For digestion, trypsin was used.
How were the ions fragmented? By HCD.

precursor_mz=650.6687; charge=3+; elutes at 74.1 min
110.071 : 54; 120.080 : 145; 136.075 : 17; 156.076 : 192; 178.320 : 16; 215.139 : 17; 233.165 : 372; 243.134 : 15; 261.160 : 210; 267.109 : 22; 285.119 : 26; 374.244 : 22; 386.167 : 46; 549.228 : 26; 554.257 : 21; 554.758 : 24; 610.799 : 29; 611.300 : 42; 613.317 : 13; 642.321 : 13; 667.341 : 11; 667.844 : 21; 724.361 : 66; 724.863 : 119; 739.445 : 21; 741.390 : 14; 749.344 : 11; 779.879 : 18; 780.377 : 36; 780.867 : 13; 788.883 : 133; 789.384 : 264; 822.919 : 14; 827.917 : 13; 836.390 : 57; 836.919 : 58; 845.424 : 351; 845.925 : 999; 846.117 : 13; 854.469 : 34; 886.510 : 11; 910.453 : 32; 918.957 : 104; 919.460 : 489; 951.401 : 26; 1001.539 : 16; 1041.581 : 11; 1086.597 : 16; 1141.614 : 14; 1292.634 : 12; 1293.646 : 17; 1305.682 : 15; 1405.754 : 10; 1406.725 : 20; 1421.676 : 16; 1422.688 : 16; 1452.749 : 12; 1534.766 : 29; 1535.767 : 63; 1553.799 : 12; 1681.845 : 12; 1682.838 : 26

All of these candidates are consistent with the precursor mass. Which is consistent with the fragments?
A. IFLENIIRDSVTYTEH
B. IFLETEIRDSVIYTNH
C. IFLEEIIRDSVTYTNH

IFLENIIRDSVTYTEH, listed as A. The b and y ions that match come to 15 for A, 7 for B and 7 for C.

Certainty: 0.99
Peak assignments: 156.076 y_1 +H | 285.119 y_2 +E | 386.167 y_3 +T | 549.228 y_4 +Y | 749.344 y_6 +VT | 951.401 y_8 +DS | 554.257 y_9++ +R | 610.799 y_10++ +I | 667.341 y_11++ +I | 724.361 y_12++ +N | 788.883 y_13++ +E | 845.424 y_14++ +L | 918.957 y_15++ +F | 261.160 b_2 +IF | 374.244 b_3 +L | 267.109 y_2-H2O | 779.879 y_13-H2O++ | 780.377 y_13-NH3++ | 836.919 y_14-NH3++ | 910.453 y_15-NH3++ | 233.165 a_2 | 215.139 int. LE-CO | 243.134 int. LE | 110.071 immonium H | 120.080 immonium F | 136.075 immonium Y | 554.758 y_9++ 13C | 611.300 y_10++ 13C